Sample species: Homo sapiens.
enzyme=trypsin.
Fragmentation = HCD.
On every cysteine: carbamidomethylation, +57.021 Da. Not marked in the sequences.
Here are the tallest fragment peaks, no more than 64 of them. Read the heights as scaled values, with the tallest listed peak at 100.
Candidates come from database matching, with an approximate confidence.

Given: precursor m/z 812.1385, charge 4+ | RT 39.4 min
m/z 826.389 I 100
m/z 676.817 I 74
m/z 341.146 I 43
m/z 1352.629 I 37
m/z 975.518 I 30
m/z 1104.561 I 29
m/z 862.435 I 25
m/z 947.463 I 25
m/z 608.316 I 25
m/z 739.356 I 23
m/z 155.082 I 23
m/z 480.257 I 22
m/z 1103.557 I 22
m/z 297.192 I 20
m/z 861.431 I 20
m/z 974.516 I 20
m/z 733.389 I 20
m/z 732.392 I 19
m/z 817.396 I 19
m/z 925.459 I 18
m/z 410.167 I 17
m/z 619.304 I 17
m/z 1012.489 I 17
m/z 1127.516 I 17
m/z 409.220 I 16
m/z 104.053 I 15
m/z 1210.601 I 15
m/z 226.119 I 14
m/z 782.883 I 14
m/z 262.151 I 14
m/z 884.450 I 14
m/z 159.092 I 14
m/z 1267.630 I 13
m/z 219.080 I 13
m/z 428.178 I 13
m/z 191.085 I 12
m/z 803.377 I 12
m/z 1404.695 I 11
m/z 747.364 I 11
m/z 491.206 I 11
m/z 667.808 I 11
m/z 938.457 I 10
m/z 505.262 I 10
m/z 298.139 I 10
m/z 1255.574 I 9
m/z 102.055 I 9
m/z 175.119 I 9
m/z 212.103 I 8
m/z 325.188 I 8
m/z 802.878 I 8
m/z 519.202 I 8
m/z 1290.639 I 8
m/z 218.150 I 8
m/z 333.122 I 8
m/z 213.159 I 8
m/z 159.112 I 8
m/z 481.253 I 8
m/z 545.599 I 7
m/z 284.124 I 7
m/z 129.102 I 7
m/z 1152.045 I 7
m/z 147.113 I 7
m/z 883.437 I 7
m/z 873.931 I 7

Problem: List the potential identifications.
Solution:
* GPGITGTKGDPTGAGPEASLEPGADSVSMQAFSR - 99%

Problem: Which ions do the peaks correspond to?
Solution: 175.119 -> y1 | 262.151 -> y2 | 409.220 -> y3 | 480.257 -> y4 | 608.316 -> y5 | 739.356 -> y6 | 826.389 -> y7 | 925.459 -> y8 | 1012.489 -> y9 | 1127.516 -> y10 | 1255.574 -> y12 | 1352.629 -> y13 | 676.817 -> y13^2 | 155.082 -> b2 | 212.103 -> b3 | 325.188 -> b4 | 884.450 -> b10 | 1210.601 -> b14 | 1267.630 -> b15 | 747.364 -> b17^2 | 782.883 -> b18^2 | 947.463 -> b21^2 | 667.808 -> y13-H2O^2 | 817.396 -> b19-H2O^2 | 873.931 -> b20-H2O^2 | 938.457 -> b21-H2O^2 | 1152.045 -> b26-H2O^2 | 297.192 -> a4 | 191.085 -> int. SM-CO | 219.080 -> int. SM | 226.119 -> int. AGP | 284.124 -> int. GPE | 298.139 -> int. PEA | 341.146 -> int. PGAD | 428.178 -> int. PGADS | 102.055 -> immonium E | 104.053 -> immonium M

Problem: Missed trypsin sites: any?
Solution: Missed cleavages: 1; C-terminal to K8.

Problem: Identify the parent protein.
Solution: RNA-binding protein 10 (RBM10, P98175), residues 465 to 498.